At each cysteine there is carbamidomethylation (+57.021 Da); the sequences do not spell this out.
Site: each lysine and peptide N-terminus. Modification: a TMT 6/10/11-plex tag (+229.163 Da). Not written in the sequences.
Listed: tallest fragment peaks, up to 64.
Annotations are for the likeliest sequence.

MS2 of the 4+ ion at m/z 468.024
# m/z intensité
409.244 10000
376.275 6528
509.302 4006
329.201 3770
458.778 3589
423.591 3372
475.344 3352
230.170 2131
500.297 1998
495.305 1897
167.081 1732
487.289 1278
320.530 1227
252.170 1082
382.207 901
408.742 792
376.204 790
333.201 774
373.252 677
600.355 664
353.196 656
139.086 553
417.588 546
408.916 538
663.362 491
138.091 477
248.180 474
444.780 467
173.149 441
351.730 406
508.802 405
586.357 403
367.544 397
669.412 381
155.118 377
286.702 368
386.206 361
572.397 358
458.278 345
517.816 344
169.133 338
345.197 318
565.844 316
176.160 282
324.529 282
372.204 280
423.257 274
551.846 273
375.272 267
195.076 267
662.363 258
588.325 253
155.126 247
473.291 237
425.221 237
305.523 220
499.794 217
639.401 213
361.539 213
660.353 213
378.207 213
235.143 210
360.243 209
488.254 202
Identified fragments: 409.244 [b3 2+]; 376.275 [y1]; 509.302 [b5 2+]; 458.778 [b4 2+]; 475.344 [y2]; 230.170 [tag ion]; 500.297 [b5-H2O 2+]; 600.355 [b7-H3PO4 2+]; 351.730 [b2 2+]; 286.702 [y3 2+]; 572.397 [y3]; 345.197 [b1]; 565.844 [b6 2+]; 473.291 [internal KD]
What it could be:
1. DKDVTLS(ph)PVK (0.85)
2. DKDVT(ph)LSPVK (0.10)
Same sequence; the site is what is uncertain.
PTMs: phosphorylation on S7 | Molecular formula: C72[13C]12H145N15[15N]3O26P | Calculated mass: 1868.0629 Da | Cleavages seen: 9 of 9 | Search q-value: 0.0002 | Neutral mass: 1868.067 Da | Residues whose order the peaks leave open: none

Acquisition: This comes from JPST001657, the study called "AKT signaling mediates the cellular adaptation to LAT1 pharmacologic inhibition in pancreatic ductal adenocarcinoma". The sample is from Homo sapiens. Proteolytic enzyme: trypsin. The spectra were recorded on Q Exactive.